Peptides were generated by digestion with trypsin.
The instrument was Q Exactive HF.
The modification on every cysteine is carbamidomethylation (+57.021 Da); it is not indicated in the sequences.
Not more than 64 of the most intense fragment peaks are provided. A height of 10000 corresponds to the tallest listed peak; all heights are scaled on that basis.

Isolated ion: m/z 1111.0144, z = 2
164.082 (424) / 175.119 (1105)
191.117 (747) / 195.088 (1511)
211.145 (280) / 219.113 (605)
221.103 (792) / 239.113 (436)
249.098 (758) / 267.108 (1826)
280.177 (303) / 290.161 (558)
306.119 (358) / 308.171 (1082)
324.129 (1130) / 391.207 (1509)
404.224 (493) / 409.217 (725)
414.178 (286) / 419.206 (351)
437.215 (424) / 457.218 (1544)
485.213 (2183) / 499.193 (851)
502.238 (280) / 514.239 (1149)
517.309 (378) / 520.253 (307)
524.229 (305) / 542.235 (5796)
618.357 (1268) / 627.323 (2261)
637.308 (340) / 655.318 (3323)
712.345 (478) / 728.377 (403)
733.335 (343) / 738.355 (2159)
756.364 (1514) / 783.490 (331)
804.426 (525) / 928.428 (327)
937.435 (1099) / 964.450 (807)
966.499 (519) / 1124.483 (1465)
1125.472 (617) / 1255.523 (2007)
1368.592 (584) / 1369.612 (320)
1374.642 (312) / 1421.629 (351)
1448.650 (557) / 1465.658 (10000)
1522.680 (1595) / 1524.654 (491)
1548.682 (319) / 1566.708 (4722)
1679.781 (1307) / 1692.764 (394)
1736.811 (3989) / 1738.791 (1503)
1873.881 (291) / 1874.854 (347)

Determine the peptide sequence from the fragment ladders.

The precursor sits at m/z 1111.0144 with charge 2+, so the neutral mass is 2220.014 Da.

Starting from water plus a proton (19.018), the y series reads from the C-terminus:
y1 175.119: +156.101 = R
y3 404.224: +229.105 = perhaps Q + T (order unknown)
y4 517.309: +113.085 = L/I
y5 618.357: +101.048 = T
y ion 804.426: +186.069 = perhaps W, or A + D, or E + G (order unknown)
y ion 964.450: +160.024 = C(+57.02)
y ion 1124.483: +160.033 = C(+57.02)
y ion 1255.523: +131.040 = M
y ion 1368.592: +113.069 = L/I
y ion 1465.658: +97.066 = P
y ion 1566.708: +101.050 = T
y ion 1679.781: +113.073 = L/I
y ion 1736.811: +57.030 = G
y ion 1873.881: +137.070 = H
Intact peptide (MH+) less the final y ion: 347.14 = a gap (residues unknown)

b ions read from the N-terminal end; the starting point is a proton (1.007):
b2 219.113: +218.106 = perhaps A + F (order unknown)
b4 485.213: +266.100 = perhaps E + H (order unknown)
b5 542.235: +57.022 = G
b6 655.318: +113.083 = L/I
b7 756.364: +101.046 = T
b9 966.499: +210.135 = perhaps L/I + P (order unknown)

Between the cleavages of b 219.113 and y 1873.881, by the precursor mass: 129.03 = E

Partial sequence: (218.106 Da)EHGLTPLMCC(186.069 Da)TL(229.105 Da)R. Mass does not tell L from I, so L stands for either.

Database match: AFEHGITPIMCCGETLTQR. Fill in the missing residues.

AF accounts for the 218.106 gap (calc. 218.106).
GE accounts for the 186.069 gap (calc. 186.064).
TQ accounts for the 229.105 gap (calc. 229.106).
Calculated mass 2220.013 Da; observed 2220.014 Da.

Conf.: high, 99%
Peak annotations: y1 at 175.12; a2 at 191.12; internal-HG at 195.09; internal-PI at 211.15; b2 at 219.11; internal-EH-28 at 239.11; internal-EH-18 at 249.10; internal-EH at 267.11; internal-EHG-18 at 306.12; internal-HGI at 308.17; internal-EHG at 324.13; y3 at 404.22; internal-HGIT at 409.22; internal-FEH at 414.18; internal-EHGI at 437.22; a4 at 457.22; b4 at 485.21; a5 at 514.24; y4 at 517.31; b5-18 at 524.23; b5 at 542.24; y5 at 618.36; a6 at 627.32; b6-18 at 637.31; b6 at 655.32; a7 at 728.38; y12(2+) at 733.34; b7-18 at 738.36; b7 at 756.36; y7 at 804.43; y16-18(2+) at 928.43; y16(2+) at 937.44; y8 at 964.45; b9 at 966.50; y9 at 1124.48; y10 at 1255.52; y11 at 1368.59; y12 at 1465.66; y13-18 at 1548.68; y13 at 1566.71; y14 at 1679.78; y15 at 1736.81; y16 at 1873.88